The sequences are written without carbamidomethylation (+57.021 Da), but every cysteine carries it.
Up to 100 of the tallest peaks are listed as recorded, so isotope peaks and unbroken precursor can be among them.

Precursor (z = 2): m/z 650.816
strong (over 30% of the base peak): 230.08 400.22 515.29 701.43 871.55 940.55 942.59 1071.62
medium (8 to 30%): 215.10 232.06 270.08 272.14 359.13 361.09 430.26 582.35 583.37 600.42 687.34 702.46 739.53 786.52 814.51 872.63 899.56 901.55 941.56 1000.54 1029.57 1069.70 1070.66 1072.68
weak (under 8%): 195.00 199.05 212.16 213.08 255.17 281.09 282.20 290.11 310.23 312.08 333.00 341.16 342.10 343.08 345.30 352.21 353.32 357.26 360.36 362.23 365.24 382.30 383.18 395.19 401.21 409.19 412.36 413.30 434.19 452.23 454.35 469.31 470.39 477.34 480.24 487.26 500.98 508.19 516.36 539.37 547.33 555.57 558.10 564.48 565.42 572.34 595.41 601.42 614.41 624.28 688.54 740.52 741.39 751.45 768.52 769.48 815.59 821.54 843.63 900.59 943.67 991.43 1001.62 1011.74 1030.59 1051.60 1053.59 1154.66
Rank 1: TQEAGLWDQPR, probability 99%
PTMs: none; Chemical formula: C56H85N17O19; Calculated mass: 1299.6208 Da; Intensity explained: 55%; Cleavages seen: 8 of 10; Measured neutral mass: 1299.617 Da; Order not fixed by the main ion series: T1-Q2, P10-R11
Assignments: 212.16 is b2-H2O, 230.08 is b2, 272.14 is y2, 341.16 is b3-H2O, 359.13 is b3, 382.30 is y3-H2O, 400.22 is y3, 401.21 is y3 13C, 412.36 is b4-H2O, 413.30 is b4-NH3, 430.26 is b4, 469.31 is b5-H2O, 487.26 is b5, 515.29 is y4, 516.36 is y4 13C, 572.34 is a6, 582.35 is b6-H2O, 600.42 is b6, 601.42 is b6 13C, 701.43 is y5, 702.46 is y5 13C, 768.52 is b7-H2O, 786.52 is b7, 814.51 is y6, 815.59 is y6 13C, 871.55 is y7, 872.63 is y7 13C, 901.55 is b8, 942.59 is y8, 943.67 is y8 13C, 1029.57 is b9, 1030.59 is b9 13C, 1053.59 is y9-H2O, 1071.62 is y9, 1072.68 is y9 13C

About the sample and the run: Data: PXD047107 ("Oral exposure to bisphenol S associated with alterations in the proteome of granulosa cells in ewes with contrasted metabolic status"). Sample source (organism): Ovis aries. Experimental condition: strain: Ile-de-France; material: granulosa cells from preovulatory follicles; fraction: gel band 3. The peptides result from digestion with trypsin. Instrument used: LTQ Orbitrap Velos. Fragment m/z values are accurate only to about 0.5.